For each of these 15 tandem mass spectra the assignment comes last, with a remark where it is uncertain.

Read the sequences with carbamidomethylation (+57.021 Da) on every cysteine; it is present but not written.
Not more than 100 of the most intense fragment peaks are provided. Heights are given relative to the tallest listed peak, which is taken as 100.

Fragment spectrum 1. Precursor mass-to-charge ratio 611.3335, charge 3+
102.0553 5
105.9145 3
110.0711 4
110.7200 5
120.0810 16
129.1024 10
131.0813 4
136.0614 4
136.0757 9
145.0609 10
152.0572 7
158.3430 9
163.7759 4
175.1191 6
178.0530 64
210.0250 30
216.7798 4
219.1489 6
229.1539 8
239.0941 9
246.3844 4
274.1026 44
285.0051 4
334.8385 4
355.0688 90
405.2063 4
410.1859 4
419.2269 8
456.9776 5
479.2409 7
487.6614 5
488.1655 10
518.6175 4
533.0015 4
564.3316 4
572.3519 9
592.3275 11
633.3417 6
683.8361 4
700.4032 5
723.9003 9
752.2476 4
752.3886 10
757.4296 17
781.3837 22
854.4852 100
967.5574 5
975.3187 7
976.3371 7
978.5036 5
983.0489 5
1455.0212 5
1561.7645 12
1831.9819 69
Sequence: SGEIPMHLLPGQAVNLR (firm)
Modifications: none
Monoisotopic mass: 1830.9774 Da
Precursor error: +0.7 ppm
Backbone bonds with an ion: 8 of 16
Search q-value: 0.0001
From protein: Tetraacyldisaccharide 4'-kinase (lpxK, Q8XDH0)
Residues: 203-219
Fragment assignments: 175.1191 y1, 572.3519 y5, 700.4032 y6, 757.4296 y7, 854.4852 y8, 967.5574 y9, 145.0609 b2, 274.1026 b3, 978.5036 b9, 419.2269 y8-NH3++, 1831.9819 parent, 479.2409 internal IPMH, 592.3275 internal PMHLL, 102.0553 imm. E, 110.0711 imm. H

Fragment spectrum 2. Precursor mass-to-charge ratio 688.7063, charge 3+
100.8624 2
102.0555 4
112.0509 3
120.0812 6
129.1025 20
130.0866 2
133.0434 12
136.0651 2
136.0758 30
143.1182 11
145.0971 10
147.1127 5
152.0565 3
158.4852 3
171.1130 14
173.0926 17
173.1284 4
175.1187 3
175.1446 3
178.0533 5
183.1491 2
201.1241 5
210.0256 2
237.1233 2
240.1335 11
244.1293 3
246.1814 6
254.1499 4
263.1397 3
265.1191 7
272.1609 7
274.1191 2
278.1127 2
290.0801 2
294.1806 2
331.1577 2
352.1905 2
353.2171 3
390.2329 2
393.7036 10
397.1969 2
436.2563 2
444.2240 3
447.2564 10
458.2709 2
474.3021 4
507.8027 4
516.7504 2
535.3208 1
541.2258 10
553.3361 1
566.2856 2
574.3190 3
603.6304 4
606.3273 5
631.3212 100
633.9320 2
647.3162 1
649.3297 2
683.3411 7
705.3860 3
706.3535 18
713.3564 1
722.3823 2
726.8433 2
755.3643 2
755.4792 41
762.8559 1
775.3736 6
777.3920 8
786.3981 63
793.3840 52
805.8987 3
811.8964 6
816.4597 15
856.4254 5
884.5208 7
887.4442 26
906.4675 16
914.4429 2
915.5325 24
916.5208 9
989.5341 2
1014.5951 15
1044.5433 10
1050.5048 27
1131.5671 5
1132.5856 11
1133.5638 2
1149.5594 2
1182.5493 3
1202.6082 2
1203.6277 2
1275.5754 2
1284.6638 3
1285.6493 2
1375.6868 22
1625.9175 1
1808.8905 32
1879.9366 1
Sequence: YNSKLPIVVYTPDNVDVK (firm)
Modifications: none
Monoisotopic mass: 2063.0939 Da
Precursor error: +1.5 ppm
Backbone bonds with an ion: 11 of 17
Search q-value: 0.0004
From protein: Ecotin (eco, Q8XE46)
Residues: 129-146
Fragment assignments: 147.1127 y1, 246.1814 y2, 574.3190 y5, 786.3981 y7, 393.7036 y7++, 887.4442 y8, 444.2240 y8++, 1050.5048 y9, 278.1127 b2, 606.3273 b5, 352.1905 b6++, 816.4597 b7, 915.5325 b8, 458.2709 b8++, 1014.5951 b9, 507.8027 b9++, 129.1025 y1-H2O, 130.0866 y1-NH3, 516.7504 y9-H2O++, 1131.5671 y10-H2O, 566.2856 y10-H2O++, 541.2258 internal PDNVD, 136.0758 imm. Y

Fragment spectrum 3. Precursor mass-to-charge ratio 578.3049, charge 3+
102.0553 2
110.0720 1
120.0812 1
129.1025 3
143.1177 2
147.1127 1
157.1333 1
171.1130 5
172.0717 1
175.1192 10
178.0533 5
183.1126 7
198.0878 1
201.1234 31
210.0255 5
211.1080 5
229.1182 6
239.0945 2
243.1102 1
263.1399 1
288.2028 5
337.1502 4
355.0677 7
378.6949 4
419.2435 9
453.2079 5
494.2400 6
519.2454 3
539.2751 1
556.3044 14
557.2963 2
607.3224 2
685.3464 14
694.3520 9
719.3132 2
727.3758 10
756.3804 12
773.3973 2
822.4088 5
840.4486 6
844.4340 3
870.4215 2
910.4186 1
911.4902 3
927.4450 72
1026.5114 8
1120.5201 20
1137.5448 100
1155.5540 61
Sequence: VVRGDAELAQSISMTR (good)
Modifications: none
Monoisotopic mass: 1731.8938 Da
Precursor error: -0.5 ppm
Backbone bonds with an ion: 7 of 15
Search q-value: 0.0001
From protein: Biotin carboxylase (accC, Q8X9B6)
Residues: 171-186
Fragment assignments: 175.1192 y1, 494.2400 y4, 607.3224 y5, 694.3520 y6, 822.4088 y7, 727.3758 b7, 840.4486 b8, 911.4902 b9, 102.0553 imm. E

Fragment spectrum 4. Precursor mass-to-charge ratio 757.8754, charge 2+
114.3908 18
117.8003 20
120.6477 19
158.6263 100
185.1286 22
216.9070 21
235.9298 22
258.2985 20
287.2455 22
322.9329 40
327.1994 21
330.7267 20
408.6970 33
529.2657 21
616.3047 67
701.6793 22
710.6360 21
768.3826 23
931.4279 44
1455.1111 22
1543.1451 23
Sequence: ALAAEQSEVSPEQR (good)
Modifications: none
Monoisotopic mass: 1513.7372 Da
Precursor error: -0.7 ppm
Backbone bonds with an ion: 4 of 13
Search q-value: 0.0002
From protein: Probable diguanylate cyclase DgcJ (dgcJ, P76237)
Residues: 67-80
Fragment assignments: 529.2657 y4, 616.3047 y5, 185.1286 b2, 327.1994 b4

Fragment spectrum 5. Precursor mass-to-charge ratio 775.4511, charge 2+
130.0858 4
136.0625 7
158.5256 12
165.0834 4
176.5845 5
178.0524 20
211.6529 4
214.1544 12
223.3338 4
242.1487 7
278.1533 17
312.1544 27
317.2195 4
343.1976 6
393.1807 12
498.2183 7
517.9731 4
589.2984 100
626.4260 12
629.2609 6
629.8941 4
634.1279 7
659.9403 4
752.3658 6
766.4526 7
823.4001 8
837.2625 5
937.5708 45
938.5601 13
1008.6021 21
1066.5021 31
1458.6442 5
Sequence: QLTAQAPVDPIVLGK (good)
Modifications: none
Monoisotopic mass: 1548.8875 Da
Precursor error: +0.1 ppm
Backbone bonds with an ion: 6 of 14
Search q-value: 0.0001
From protein: Ribosome maturation factor RimM (rimM, P0A7X8)
Residues: 4-18
Fragment assignments: 317.2195 y3, 626.4260 y6, 937.5708 y9, 1008.6021 y10, 242.1487 b2, 343.1976 b3, 130.0858 y1-NH3, 214.1544 a2, 766.4526 parent-H2O++, 312.1544 internal PVD

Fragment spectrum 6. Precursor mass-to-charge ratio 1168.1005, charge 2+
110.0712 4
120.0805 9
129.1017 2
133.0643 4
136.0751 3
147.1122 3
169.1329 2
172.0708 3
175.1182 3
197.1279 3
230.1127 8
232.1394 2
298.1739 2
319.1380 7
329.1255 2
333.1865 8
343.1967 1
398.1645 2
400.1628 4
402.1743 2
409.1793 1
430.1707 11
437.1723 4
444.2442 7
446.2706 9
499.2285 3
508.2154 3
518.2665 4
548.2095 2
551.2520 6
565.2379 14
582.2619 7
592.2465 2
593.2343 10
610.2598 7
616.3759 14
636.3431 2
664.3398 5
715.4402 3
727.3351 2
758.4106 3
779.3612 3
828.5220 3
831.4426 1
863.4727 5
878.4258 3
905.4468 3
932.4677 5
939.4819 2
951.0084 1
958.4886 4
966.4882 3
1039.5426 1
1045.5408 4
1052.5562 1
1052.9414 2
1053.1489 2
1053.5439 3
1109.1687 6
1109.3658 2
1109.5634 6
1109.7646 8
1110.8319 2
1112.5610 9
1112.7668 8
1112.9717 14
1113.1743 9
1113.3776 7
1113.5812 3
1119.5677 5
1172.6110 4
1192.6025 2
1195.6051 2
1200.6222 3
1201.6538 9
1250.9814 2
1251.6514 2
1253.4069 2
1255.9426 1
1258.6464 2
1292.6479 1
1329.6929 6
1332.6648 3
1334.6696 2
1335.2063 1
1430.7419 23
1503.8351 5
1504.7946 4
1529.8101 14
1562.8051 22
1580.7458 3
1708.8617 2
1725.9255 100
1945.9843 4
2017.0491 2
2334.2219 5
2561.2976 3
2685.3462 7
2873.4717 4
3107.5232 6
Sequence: NGFAGYPVVTEENELVGIITGR (firm)
Modifications: none
Monoisotopic mass: 2334.1856 Da
Precursor error: +0.4 ppm
Backbone bonds with an ion: 13 of 21
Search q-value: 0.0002
From protein: Inosine-5'-monophosphate dehydrogenase (guaB, P0ADG8)
Residues: 116-137
Fragment assignments: 175.1182 y1, 232.1394 y2, 333.1865 y3, 446.2706 y4, 616.3759 y6, 715.4402 y7, 828.5220 y8, 1329.6929 y12, 1430.7419 y13, 1529.8101 y14, 1725.9255 y16, 863.4727 y16++, 2017.0491 y19, 172.0708 b2, 319.1380 b3, 610.2598 b6, 905.4468 b9, 430.1707 b5-NH3, 592.2465 b6-H2O, 593.2343 b6-NH3, 582.2619 a6, 169.1329 internal PV-CO, 197.1279 internal PV, 120.0805 imm. F, 136.0751 imm. Y

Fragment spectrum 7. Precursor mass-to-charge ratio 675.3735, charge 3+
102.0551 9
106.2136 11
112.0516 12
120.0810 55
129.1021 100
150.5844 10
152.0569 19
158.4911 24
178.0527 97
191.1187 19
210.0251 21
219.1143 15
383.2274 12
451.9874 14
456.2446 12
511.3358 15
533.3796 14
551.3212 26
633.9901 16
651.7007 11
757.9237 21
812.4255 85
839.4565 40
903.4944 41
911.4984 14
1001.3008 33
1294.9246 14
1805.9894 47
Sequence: AFKYIEQGLSKEQILEK (tentative)
Fragment assignments: 757.9237 y13++, 839.4565 y14++, 1805.9894 y15, 903.4944 y15++, 219.1143 b2, 129.1021 y1-H2O, 191.1187 a2, 102.0551 imm. E, 120.0810 imm. F

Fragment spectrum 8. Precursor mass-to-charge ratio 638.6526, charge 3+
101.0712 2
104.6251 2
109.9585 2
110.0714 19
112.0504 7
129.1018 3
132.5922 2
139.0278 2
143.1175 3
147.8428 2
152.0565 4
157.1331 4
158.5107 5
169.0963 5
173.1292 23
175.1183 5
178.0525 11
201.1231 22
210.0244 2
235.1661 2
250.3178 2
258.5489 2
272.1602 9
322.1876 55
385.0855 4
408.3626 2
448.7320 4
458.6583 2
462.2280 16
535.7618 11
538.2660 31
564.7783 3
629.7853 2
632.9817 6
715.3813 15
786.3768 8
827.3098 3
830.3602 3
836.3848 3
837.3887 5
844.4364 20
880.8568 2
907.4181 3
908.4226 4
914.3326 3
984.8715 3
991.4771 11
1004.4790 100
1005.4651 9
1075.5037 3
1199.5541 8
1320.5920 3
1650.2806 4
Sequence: IRQDLCHFEGNAQGIR (good)
Modifications: only the fixed ones
Monoisotopic mass: 1912.9326 Da
Precursor error: +1.8 ppm
Backbone bonds with an ion: 5 of 15
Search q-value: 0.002
From protein: Deoxyguanosinetriphosphate triphosphohydrolase (dgt, Q8X8Y9)
Residues: 176-191
Fragment assignments: 175.1183 y1, 715.3813 y7, 564.7783 y10++, 462.2280 b7++, 535.7618 b8++, 1199.5541 b9, 101.0712 imm. Q, 110.0714 imm. H

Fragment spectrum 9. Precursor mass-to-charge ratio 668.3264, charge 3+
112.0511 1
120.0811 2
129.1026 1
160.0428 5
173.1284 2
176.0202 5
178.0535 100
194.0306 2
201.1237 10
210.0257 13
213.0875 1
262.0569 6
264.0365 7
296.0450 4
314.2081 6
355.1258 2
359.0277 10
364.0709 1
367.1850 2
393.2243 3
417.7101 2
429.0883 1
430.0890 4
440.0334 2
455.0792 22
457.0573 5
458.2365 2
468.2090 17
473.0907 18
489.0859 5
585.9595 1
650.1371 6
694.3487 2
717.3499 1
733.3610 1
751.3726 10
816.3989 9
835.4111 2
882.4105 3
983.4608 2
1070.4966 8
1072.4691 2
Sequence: HIAAPNETVSTMGFEAATR (good)
Modifications: none
Monoisotopic mass: 2001.9578 Da
Precursor error: -0.2 ppm
Backbone bonds with an ion: 8 of 18
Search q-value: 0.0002
From protein: Beta-ketoacyl-[acyl-carrier-protein] synthase III (fabH, P0A6R2)
Residues: 43-61
Fragment assignments: 694.3487 y6, 751.3726 y7, 882.4105 y8, 983.4608 y9, 1070.4966 y10, 393.2243 b4, 733.3610 b7, 367.1850 b7++, 417.7101 b8++, 816.3989 b8-H2O, 458.2365 b9-H2O++, 120.0811 imm. F

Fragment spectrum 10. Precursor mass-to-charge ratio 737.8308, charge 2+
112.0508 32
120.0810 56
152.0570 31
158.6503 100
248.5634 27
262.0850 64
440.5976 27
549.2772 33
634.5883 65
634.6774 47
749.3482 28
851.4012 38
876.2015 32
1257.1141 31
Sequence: M(+15.99)NSLYTAEGVMDK (good)
Modifications: oxidation on M1
Monoisotopic mass: 1473.6480 Da
Precursor error: -0.6 ppm
Backbone bonds with an ion: 3 of 12
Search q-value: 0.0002
From protein: RNA polymerase sigma factor FliA (fliA, P0AEM8)
Residues: 1-13
Fragment assignments: 549.2772 y5, 749.3482 y7, 262.0850 b2

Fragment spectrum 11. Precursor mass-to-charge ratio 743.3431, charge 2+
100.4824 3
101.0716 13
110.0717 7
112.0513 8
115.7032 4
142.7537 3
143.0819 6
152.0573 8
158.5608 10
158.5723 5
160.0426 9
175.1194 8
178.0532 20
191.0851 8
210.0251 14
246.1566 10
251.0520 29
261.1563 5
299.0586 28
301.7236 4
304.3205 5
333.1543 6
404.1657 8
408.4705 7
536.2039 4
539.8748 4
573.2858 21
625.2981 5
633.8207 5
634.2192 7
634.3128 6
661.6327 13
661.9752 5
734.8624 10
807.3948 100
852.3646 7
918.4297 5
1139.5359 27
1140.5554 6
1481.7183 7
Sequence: SMQGFQPGSAAYNK (good)
Modifications: none
Monoisotopic mass: 1484.6718 Da
Precursor error: -0.1 ppm
Backbone bonds with an ion: 5 of 13
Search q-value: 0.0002
From protein: Intermembrane transport protein PqiB (pqiB, P43671)
Residues: 487-500
Fragment assignments: 261.1563 y2, 807.3948 y8, 1139.5359 y11, 634.3128 y12++, 404.1657 b4, 918.4297 y9-NH3, 625.2981 y12-H2O++, 191.0851 a2, 333.1543 internal QGF, 101.0716 imm. Q

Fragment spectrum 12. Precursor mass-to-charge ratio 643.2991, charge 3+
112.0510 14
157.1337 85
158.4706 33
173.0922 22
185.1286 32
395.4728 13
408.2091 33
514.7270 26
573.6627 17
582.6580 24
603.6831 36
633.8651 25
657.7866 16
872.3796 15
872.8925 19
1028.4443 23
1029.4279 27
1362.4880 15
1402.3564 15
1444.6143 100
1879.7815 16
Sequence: ALNSVEASQPHQDQM(+15.99)EK (tentative)
Fragment assignments: 1028.4443 y8, 514.7270 y8++, 657.7866 y11++, 872.3796 y15++, 185.1286 b2, 157.1337 a2

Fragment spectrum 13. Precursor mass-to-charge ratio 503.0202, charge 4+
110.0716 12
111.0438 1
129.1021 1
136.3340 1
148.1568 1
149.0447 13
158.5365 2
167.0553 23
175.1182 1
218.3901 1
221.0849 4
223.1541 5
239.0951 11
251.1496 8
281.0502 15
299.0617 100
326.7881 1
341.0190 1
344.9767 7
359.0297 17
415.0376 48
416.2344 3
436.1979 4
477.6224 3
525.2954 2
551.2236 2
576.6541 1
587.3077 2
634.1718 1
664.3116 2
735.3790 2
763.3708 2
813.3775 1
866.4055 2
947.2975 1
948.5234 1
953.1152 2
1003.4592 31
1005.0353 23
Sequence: HIITSKTEHKAVLDTCR (good)
Modifications: only the fixed ones
Monoisotopic mass: 2008.0524 Da
Precursor error: -0.3 ppm
Backbone bonds with an ion: 6 of 16
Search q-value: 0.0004
From protein: Cysteine desulfurase IscS (iscS, P0A6B9)
Residues: 96-112
Fragment assignments: 175.1182 y1, 436.1979 y3, 551.2236 y4, 664.3116 y5, 763.3708 y6, 251.1496 b2, 416.2344 b11+++, 525.2954 b14+++, 223.1541 a2, 1005.0353 parent++, 110.0716 imm. H

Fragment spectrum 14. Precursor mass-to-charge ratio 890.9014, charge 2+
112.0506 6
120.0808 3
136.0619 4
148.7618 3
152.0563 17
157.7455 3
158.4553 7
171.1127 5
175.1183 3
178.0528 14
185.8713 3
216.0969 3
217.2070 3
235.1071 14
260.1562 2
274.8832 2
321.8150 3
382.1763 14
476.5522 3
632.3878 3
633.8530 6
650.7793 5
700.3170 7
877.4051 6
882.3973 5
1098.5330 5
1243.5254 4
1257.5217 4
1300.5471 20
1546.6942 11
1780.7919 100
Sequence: SFFVGNDHMVEDVER (good)
Modifications: none
Monoisotopic mass: 1779.7886 Da
Precursor error: -0.2 ppm
Backbone bonds with an ion: 6 of 14
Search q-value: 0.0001
From protein: Fructose-1,6-bisphosphatase class 1 (fbp, Q8XCF0)
Residues: 310-324
Fragment assignments: 175.1183 y1, 877.4051 y7, 1243.5254 y10, 1300.5471 y11, 650.7793 y11++, 700.3170 y12++, 1546.6942 y13, 235.1071 b2, 382.1763 b3, 882.3973 parent-NH3++, 1780.7919 parent, 120.0808 imm. F

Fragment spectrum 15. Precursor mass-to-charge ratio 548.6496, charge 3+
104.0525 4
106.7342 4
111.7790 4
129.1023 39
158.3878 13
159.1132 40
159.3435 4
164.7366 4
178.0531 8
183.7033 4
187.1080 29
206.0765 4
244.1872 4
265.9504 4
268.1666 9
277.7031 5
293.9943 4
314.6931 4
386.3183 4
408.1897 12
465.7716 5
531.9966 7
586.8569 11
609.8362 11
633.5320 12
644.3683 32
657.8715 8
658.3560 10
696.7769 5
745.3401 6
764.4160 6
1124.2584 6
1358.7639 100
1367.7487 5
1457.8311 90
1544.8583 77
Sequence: VSVADVSKVDQAGLKK (good)
Modifications: none
Monoisotopic mass: 1642.9254 Da
Precursor error: +1.0 ppm
Backbone bonds with an ion: 5 of 15
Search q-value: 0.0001
From protein: PTS system glucose-specific EIICB component (ptsG, P69788)
Residues: 427-442
Fragment assignments: 586.8569 y11++, 644.3683 y12++, 1358.7639 y13, 1457.8311 y14, 1544.8583 y15, 187.1080 b2, 129.1023 y1-H2O, 764.4160 y15-NH3++, 268.1666 b3-H2O, 159.1132 a2

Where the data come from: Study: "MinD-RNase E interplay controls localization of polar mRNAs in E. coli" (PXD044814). This one is from Escherichia coli. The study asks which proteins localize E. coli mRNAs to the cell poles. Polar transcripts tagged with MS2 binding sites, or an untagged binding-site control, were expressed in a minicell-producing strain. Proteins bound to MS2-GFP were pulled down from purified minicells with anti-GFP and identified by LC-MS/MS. Minicells purified and lysed; anti-GFP pull-down of MS2-GFP-bound mRNA-protein complexes; on-bead trypsin digestion, C18 stage tips; nano-UPLC (Easy-nLC1000) 240-min gradient on Q Exactive Plus, HCD; MaxQuant/Perseus analysis. Cleaved with trypsin. Note that the instrument was Q Exactive Plus. The software merged each recognised isotope cluster into one peak at charge 1.